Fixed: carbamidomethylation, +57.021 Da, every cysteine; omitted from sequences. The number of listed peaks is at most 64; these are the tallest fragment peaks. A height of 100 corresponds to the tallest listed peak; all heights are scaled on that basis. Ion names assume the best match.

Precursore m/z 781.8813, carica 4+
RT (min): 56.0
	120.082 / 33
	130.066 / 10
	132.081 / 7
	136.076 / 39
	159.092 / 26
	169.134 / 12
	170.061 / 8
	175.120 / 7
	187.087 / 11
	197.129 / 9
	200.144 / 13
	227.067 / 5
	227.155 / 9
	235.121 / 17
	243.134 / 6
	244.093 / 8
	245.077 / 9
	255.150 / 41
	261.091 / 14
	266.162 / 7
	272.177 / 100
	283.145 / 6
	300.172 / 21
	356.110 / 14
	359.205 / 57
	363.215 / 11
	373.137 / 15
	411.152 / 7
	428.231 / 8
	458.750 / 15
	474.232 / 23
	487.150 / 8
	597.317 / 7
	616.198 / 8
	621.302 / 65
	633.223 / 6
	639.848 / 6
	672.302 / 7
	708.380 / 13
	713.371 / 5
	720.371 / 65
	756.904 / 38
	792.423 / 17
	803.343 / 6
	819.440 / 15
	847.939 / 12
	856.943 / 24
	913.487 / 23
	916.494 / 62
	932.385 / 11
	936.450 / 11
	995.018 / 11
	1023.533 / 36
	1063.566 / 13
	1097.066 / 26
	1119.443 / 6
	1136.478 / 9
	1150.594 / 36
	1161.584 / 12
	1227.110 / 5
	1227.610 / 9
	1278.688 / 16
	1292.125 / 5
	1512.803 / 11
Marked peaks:
* 175.120 = y1 +R
* 359.205 = y3 +SP
* 474.232 = y4 +D
* 621.302 = y5 +F
* 720.371 = y6 +V
* 819.440 = y7 +V
* 916.494 = y8 +P
* 458.750 = y8++
* 1063.566 = y9 +F
* 1150.594 = y10 +S
* 1278.688 = y11 +K
* 639.848 = y11++
* 708.380 = y12++ +H
* 1512.803 = y13 +P
* 756.904 = y13++
* 792.423 = y14++ +A
* 856.943 = y15++ +E
* 913.487 = y16++ +I
* 995.018 = y17++ +Y
* 1023.533 = y18++ +G
* 1097.066 = y19++ +F
* 1161.584 = y20++ +E
* 1227.110 = y21++ +M
* 300.172 = b2 +WI
* 428.231 = b3 +Q
* 672.302 = b5 +DE
* 803.343 = b6 +M
* 932.385 = b7 +E
* 1136.478 = b9 +FG
* 255.150 = y2-NH3
* 847.939 = y15-H2O++
* 1119.443 = b9-NH3
* 169.134 = int PV-CO
* 197.129 = int PV
* 227.067 = int DE-H2O
* 235.121 = int PH
* 243.134 = int IE
* 244.093 = int QD
* 245.077 = int DE
* 261.091 = int EM
* 266.162 = int HK
* 363.215 = int PHK
* 373.137 = int QDE
* 597.317 = int PHKSF
* 120.082 = immonium F
* 136.076 = immonium Y
* 159.092 = immonium W
* 1227.610 = y21++ 13C
Possible peptides: {"WIQDEMEFGYIEAPHKSFPVVFDSPR": "high"}
Modified residues: none; Formula: C146H206N34O41S; Monoisotopic mass: 3123.4800 Da; Error: +5.1 ppm; Matched intensity: 81%; Protein: Protein-arginine deiminase type-1 (PADI1, Q9ULC6); Organism: Homo sapiens

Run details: Sample origin: Homo sapiens. Protein cleavage by trypsin. Fragmentation | HCD.